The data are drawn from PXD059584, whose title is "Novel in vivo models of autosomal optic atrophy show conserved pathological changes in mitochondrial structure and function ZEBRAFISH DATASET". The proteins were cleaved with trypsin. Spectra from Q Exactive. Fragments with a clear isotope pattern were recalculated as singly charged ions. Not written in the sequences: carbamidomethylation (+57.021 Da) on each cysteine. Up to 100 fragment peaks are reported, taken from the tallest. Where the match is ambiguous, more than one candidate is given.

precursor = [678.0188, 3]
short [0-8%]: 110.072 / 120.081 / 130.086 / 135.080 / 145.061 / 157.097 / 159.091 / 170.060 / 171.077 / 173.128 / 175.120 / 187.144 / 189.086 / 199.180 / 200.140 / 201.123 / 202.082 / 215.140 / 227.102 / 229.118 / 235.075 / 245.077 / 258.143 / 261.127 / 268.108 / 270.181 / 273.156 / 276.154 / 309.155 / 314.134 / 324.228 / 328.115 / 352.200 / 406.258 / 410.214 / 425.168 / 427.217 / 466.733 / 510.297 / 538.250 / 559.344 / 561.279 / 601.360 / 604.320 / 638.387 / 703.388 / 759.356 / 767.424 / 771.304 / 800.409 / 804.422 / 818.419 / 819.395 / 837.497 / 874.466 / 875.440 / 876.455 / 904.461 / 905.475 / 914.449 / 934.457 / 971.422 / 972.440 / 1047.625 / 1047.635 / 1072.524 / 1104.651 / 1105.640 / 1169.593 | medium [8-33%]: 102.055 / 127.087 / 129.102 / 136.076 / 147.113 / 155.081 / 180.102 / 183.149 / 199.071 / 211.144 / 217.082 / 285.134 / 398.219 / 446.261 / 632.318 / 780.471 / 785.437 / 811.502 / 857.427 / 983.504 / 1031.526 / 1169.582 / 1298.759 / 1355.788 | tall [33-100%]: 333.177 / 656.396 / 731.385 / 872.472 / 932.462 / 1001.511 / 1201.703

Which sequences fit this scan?
FHIYAVSGGVESEPLIGEK
Estimated probability: 0.99

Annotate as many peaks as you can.
Imm-E = 102.055 | Imm-H = 110.072 | Imm-F = 120.081 | y1-H2O = 129.102 | y1-NH3 = 130.086 | Imm-Y = 136.076 | internal SG = 145.061 | y1 = 147.113 | internal GV = 157.097 | internal PL-CO = 183.149 | internal ES-CO = 189.086 | internal ES-H2O = 199.071 | internal VE-CO = 201.123 | internal SGG = 202.082 | internal PL = 211.144 | internal ES = 217.082 | internal EP = 227.102 | internal VE = 229.118 | y2-H2O = 258.143 | y2 = 276.154 | b2 = 285.134 | internal SEP = 314.134 | internal PLI = 324.228 | y3 = 333.177 | b3 = 398.219 | internal SEPL = 427.217 | y4 = 446.261 | b9²⁺ = 466.733 | y5 = 559.344 | b4 = 561.279 | a5 = 604.320 | b5 = 632.318 | y6-H2O = 638.387 | y6 = 656.396 | a6 = 703.388 | b6 = 731.385 | y7-H2O = 767.424 | y7 = 785.437 | b7-H2O = 800.409 | b7 = 818.419 | b8-H2O = 857.427 | y8 = 872.472 | y17²⁺ = 874.466 | b8 = 875.440 | a9 = 904.461 | b9-H2O = 914.449 | b9 = 932.462 | b18-H2O²⁺ = 934.457 | y9-H2O = 983.504 | y9 = 1001.511 | b10 = 1031.526